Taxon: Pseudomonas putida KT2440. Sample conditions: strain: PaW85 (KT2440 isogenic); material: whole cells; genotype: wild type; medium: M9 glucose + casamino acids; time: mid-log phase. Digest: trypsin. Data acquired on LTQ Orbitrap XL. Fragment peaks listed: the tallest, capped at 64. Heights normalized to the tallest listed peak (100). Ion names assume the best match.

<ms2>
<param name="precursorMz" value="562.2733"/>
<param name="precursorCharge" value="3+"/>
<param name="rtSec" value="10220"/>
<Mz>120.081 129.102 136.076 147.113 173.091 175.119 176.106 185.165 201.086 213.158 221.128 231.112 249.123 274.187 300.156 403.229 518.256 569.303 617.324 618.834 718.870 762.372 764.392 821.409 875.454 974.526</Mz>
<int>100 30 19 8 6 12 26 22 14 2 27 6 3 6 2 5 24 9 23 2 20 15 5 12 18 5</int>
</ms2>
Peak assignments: 175.119 y1 +R, 274.187 y2 +V, 403.229 y3 +E, 518.256 y4 +D, 617.324 y5 +V, 764.392 y6 +F, 821.409 y7 +G, 120.081 imm. F
Rank 1: FSQMLEQGFVDEVR
Estimated confidence: 99%
Formula: C74H113N19O24S; Precursor mass error: +3.2 ppm; Species: Pseudomonas putida; Measured neutral mass: 1683.798 Da; Residues whose order the peaks leave open: F1-Q7